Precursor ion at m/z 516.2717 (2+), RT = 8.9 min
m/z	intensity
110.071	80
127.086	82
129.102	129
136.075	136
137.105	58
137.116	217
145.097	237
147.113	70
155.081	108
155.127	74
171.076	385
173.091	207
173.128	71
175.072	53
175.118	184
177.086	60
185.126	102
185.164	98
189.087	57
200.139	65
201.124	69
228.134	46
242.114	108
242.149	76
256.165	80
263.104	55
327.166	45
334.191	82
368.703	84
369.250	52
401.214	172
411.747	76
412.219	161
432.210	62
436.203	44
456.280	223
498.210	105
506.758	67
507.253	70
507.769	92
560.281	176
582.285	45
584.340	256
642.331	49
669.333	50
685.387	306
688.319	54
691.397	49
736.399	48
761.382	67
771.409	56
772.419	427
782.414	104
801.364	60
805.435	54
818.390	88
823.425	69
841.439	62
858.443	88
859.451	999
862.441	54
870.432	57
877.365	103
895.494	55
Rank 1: ATSSTQSLAR(+10.01)
Confidence: 99%
Competing matches: n/a
Chemical formula: C34[13C]6H72N10[15N]4O17 | Precursor mass error: +0.6 ppm | Matched intensity: 51% | Bond coverage: 8 of 9 | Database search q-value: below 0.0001 | Taxon: Homo sapiens | Order taken from the database: A1-T2
Fragment annotation: a2 = 145.097 | b2-H2O = 155.081 | internal-TS-H2O = 171.076 | b2 = 173.091 | internal-SL-CO = 173.128 | internal-SS = 175.072 | y1 = 185.126 | internal-TS = 189.087 | internal-SL = 201.124 | b3-H2O = 242.114 | y2 = 256.165 | y6-H2O²⁺ = 334.191 | y3 = 369.250 | y4 = 456.280 | y5 = 584.340 | y6 = 685.387 | y7 = 772.419 | y8-H2O = 841.439 | y8 = 859.451

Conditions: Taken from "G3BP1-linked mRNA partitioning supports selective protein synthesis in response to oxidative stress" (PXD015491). Sample: Homo sapiens. The sample: strain: PC-3; material: cells; extract: streptavidin pull-down of APEX-biotinylated proteins; silac mix: light empty-vector APEX control and heavy APEX-G3BP1. Digestion of the proteins employed trypsin. Instrument: Orbitrap Fusion Lumos; fragmentation: HCD.